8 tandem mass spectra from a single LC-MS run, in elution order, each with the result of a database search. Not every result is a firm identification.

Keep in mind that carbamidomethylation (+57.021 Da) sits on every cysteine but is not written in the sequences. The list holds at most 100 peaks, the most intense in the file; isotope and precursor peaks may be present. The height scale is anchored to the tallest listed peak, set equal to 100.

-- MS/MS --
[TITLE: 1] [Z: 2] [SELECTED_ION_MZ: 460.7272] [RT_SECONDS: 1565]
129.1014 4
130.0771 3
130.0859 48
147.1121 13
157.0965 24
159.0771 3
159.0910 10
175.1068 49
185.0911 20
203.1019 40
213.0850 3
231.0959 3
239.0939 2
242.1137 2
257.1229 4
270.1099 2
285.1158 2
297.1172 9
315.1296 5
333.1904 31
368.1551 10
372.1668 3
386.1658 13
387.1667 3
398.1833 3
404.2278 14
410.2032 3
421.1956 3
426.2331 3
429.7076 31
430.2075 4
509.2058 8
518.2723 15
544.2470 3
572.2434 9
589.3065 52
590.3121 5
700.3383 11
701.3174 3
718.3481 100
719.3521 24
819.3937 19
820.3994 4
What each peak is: 589.3065 [y5]; 718.3481 [y6 +E]; 819.3937 [y7 +T]; 410.2032 [y7^2+]; 203.1019 [b2 +TT]; 700.3383 [y6-18]; 701.3174 [y6-17]; 185.0911 [b2-18]; 175.1068 [a2]; 213.0850 [internal TE-18]; 231.0959 [internal TE]; 590.3121 [y5 isotope]; 719.3521 [y6 isotope]; 820.3994 [y7 isotope]
What it could be:
1. TTESPMVR [50%]

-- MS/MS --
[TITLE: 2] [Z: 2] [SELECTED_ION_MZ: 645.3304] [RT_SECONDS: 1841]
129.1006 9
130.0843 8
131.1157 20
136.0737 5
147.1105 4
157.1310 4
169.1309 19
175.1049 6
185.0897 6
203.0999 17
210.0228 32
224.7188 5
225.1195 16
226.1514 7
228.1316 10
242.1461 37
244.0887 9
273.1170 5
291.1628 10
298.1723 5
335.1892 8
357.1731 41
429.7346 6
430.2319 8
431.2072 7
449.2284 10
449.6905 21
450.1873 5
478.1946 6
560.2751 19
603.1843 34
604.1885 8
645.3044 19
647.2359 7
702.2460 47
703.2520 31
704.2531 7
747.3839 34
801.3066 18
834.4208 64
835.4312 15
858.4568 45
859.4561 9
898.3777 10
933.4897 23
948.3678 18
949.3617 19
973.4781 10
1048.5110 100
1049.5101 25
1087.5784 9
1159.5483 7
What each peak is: -
What it could be: no confident match

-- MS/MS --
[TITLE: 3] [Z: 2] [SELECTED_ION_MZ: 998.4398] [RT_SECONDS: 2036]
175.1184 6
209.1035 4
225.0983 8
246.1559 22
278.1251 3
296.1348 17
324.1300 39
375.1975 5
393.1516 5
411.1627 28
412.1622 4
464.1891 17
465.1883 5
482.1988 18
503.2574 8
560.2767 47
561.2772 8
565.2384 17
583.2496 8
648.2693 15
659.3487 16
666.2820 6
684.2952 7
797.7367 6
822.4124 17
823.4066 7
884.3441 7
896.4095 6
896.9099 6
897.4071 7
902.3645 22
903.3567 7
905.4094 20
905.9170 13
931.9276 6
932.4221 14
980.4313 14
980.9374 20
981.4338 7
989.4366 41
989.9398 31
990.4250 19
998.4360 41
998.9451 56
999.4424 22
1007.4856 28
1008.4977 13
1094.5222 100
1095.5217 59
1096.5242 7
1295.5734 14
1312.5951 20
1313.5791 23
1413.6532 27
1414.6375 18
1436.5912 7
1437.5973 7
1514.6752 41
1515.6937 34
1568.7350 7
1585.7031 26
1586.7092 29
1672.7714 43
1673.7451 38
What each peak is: -
What it could be: no peptide assigned

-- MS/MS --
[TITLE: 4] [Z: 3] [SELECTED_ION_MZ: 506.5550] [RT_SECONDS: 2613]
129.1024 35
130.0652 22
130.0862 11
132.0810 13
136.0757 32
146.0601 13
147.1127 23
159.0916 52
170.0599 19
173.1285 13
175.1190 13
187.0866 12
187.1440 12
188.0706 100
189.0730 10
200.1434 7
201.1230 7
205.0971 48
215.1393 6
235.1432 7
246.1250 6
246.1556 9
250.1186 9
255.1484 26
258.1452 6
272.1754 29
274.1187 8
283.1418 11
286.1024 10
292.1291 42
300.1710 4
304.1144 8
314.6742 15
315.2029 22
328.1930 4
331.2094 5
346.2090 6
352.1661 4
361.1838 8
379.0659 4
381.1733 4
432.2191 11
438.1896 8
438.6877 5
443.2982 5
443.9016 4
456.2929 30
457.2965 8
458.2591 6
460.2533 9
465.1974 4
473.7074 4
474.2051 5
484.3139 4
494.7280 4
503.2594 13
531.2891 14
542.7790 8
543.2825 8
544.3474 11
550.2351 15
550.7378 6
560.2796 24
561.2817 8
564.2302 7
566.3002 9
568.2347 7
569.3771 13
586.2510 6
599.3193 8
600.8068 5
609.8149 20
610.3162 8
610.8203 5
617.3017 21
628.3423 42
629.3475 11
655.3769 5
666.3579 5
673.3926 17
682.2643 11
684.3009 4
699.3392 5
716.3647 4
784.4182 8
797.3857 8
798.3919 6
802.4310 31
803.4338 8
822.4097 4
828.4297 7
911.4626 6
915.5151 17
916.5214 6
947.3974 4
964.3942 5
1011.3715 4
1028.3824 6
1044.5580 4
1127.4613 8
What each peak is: -
What it could be: none found

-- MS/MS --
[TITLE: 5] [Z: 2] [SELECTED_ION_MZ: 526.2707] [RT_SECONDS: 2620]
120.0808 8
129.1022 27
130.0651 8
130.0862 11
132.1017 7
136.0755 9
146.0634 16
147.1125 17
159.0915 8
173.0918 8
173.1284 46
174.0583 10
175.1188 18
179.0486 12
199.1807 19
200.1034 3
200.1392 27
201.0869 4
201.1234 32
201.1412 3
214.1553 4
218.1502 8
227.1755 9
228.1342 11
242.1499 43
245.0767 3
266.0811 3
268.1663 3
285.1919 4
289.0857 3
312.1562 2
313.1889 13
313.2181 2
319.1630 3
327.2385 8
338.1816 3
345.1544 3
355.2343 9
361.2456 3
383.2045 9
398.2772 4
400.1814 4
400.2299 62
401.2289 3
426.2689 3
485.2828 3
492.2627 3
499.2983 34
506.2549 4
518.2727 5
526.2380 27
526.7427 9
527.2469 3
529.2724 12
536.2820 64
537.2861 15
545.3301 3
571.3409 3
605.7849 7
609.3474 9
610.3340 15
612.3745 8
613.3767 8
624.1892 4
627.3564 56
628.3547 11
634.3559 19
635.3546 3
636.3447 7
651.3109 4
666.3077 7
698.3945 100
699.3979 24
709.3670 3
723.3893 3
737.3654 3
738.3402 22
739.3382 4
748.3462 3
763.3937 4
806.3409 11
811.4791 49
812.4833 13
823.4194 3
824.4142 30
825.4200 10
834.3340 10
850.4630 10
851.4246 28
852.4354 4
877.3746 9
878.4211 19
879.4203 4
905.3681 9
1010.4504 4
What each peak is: 175.1188 [y1 +R]; 338.1816 [y2 +Y]; 536.2820 [y4 +PT]; 651.3109 [y5 +D]; 738.3402 [y6 +S]; 851.4246 [y7 +L]; 201.1234 [b2 +SL]; 518.2727 [y4-18]; 173.1284 [a2]; 136.0755 [Imm-Y]; 537.2861 [y4 isotope]; 739.3382 [y6 isotope]; 852.4354 [y7 isotope]
What it could be:
1. SLLSDPTYR [80%]

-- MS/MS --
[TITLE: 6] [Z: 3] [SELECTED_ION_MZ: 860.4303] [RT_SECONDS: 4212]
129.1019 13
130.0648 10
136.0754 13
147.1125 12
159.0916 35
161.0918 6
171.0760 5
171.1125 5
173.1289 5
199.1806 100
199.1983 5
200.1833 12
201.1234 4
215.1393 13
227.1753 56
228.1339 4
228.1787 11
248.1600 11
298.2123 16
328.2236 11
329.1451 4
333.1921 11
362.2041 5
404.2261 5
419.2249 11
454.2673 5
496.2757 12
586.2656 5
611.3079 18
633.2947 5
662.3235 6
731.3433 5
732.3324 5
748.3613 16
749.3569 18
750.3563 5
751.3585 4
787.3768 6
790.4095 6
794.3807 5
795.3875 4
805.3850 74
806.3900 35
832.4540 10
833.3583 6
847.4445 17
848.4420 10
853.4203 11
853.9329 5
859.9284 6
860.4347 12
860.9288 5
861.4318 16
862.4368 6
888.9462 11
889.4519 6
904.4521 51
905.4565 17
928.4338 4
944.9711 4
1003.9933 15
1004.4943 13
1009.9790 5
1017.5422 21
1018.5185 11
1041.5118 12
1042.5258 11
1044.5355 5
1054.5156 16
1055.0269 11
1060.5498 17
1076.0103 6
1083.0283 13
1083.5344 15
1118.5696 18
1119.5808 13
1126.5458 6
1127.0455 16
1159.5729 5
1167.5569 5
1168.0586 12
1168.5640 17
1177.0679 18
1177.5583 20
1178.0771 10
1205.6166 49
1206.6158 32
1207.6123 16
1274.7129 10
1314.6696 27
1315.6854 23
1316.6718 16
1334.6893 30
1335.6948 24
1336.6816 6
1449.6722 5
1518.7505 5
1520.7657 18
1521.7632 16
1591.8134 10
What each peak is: -
What it could be: no peptide assigned

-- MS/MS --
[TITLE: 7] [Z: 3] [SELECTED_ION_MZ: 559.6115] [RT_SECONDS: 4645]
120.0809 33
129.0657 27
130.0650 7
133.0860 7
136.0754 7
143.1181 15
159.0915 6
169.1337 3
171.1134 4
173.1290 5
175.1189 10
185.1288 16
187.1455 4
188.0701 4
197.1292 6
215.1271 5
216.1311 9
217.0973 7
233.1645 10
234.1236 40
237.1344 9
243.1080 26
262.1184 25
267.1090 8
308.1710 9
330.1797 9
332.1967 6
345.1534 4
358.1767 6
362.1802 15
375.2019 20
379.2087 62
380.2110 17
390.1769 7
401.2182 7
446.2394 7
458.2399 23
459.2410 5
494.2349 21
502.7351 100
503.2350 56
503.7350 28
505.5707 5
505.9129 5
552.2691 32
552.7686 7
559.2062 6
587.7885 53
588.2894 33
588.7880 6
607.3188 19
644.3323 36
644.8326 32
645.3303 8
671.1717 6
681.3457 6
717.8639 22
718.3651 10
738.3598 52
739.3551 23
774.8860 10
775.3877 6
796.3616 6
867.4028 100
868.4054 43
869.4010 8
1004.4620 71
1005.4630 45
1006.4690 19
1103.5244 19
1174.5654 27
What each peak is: -
What it could be: unassigned

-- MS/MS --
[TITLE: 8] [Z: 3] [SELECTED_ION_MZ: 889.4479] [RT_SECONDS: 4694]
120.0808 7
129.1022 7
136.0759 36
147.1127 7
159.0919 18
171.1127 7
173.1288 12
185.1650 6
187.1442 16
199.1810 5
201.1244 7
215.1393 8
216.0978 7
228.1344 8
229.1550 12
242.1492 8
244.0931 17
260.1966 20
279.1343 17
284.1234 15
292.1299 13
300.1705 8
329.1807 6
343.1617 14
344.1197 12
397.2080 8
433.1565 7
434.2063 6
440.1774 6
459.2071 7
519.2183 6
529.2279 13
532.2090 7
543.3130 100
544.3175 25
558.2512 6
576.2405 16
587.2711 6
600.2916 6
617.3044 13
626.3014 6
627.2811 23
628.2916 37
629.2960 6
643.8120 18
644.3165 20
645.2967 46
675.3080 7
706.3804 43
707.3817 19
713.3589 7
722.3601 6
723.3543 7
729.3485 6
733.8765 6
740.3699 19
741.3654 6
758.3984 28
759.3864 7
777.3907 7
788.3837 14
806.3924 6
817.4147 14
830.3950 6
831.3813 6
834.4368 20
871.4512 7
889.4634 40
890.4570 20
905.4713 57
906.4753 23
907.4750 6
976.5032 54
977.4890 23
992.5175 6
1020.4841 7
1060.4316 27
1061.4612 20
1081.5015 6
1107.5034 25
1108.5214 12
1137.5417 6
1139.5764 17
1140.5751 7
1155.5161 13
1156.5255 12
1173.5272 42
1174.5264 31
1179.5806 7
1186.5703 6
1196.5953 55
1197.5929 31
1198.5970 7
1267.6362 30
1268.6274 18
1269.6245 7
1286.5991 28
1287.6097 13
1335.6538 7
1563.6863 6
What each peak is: -
What it could be: no confident match

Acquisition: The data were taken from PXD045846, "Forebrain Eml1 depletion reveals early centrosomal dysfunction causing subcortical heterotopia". Sample: Mus musculus. The study maps the proximity interactome of EML1, a gene linked to subcortical heterotopia, and how it changes with the heterotopia-associated T243A mutation. Neuro2A cells expressing BioID-tagged wild-type EML1 or EML1 T243A, or untransfected control cells, were labelled with biotin, and biotinylated proteins were enriched on streptavidin and identified by LC-MS/MS in three independent sets. Sample details: strain: Neuro2A; material: cells; genotype: BioID-EML1 wild type; treatment: biotin; dose: 0.05 mM; extract: streptavidin pull-down of biotinylated proteins. Digestion protease: trypsin. Acquired on Q Exactive with HCD.